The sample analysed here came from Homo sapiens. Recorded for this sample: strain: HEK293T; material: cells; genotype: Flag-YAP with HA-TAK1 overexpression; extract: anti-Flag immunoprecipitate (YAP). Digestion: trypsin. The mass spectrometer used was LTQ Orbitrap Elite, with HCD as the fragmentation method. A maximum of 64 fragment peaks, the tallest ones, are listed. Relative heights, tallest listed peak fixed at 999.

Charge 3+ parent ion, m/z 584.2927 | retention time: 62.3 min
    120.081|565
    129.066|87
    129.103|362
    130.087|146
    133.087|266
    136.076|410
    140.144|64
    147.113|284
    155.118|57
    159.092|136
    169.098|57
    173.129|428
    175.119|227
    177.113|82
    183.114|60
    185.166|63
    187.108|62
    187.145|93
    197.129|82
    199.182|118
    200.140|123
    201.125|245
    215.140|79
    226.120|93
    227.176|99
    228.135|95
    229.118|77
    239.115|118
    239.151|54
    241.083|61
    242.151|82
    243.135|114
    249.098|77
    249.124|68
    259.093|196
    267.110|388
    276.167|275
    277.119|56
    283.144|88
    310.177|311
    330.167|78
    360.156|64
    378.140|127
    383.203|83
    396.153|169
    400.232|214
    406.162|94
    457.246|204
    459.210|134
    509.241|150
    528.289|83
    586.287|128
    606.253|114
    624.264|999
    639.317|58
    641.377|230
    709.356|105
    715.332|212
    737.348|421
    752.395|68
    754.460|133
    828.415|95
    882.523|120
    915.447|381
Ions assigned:
ion	m/z
F immonium	120.081
y1-H2O	129.103
y1-NH3	130.087
Y immonium	136.076
y1	147.113
internal VS-H2O	169.098
internal SL-CO	173.129
internal SL-H2O	183.114
internal VS	187.108
internal SL	201.125
internal EI-CO	215.140
internal ID	229.118
a2	239.115
internal EE-H2O	241.083
internal EI	243.135
b2-H2O	249.098
internal EF-CO	249.124
internal EE	259.093
b2	267.110
internal EF	277.119
y2	310.177
internal SLE	330.167
b3-H2O	378.140
b3	396.153
internal EEF	406.162
y3	457.246
internal SLEE	459.210
b4	509.241
y4	586.287
b5-H2O	606.253
b5	624.264
a6	709.356
y5	715.332
b6	737.348
y6	828.415
y7	915.447
Assignment: HEEIDLVSLEEFYK
Match confidence: 99%
Mods: none
Theoretical neutral mass: 1749.8461 Da
Precursor mass error: +5.8 ppm
Bonds covered: 12 of 13
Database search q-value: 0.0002
Protein's organism: Homo sapiens
Precursor neutral mass: 1749.856 Da
Residues whose order the peaks leave open: H1-E2